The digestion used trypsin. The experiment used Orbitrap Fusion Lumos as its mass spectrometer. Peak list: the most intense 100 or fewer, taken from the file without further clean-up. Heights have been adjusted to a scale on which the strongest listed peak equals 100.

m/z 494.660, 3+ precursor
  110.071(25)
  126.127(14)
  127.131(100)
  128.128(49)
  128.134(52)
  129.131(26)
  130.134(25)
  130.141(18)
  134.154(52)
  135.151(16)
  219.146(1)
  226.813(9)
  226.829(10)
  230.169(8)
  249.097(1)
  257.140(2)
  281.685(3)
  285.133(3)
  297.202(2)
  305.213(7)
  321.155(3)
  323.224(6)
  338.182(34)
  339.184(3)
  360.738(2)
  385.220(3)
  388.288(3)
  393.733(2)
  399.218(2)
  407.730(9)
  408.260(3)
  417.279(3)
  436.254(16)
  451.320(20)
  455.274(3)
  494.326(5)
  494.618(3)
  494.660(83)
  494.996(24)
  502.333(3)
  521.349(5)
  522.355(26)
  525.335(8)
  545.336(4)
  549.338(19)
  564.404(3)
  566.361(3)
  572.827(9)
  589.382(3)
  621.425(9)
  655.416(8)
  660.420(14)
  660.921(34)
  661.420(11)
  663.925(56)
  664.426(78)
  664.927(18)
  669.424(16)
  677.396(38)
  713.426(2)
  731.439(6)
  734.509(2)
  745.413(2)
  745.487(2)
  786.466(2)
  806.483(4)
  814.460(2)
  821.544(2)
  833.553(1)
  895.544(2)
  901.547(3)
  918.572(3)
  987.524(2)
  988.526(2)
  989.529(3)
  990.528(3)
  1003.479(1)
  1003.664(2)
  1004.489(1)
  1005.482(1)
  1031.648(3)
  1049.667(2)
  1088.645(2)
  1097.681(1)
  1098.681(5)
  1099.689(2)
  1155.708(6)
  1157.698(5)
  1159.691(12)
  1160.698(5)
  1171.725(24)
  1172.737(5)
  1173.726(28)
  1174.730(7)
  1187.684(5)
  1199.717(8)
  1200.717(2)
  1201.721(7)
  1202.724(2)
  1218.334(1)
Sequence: [+304.2071]-TRVSLGLK[+304.2071]
Estimated probability: 0.90
PTMs: a TMTpro tag on the N-terminus and a TMTpro tag on K8; Theoretical neutral mass: 1480.9586 Da; Share of listed intensity explained: 44%; Cleavages seen: 6 of 7; Order not shown by the fragments: T1-R2
Ions assigned: 127.131: reporter ion, 494.660: parent^3+, 128.134: reporter ion, 134.154: reporter ion, 128.128: reporter ion, 129.131: reporter ion, 130.134: reporter ion, 494.996: parent^3+ isotope, 451.320: y1, 130.141: reporter ion, 135.151: reporter ion, 126.127: reporter ion, 621.425: y3, 305.213: whole tag, 731.439: b4-17, 545.336: b2-17, 901.547: b6-17, 564.404: y2, 1031.648: b7, 918.572: b6, 281.685: b2^2+, 1003.664: a7, 821.544: y5, 734.509: y4
Likely also present: [+304.2071]-MIQHFAK[+304.2071] (3+), giving 522.355: y2, 549.338: b2, 669.424: y3, 677.396: b3, 806.483: y4, 814.460: b4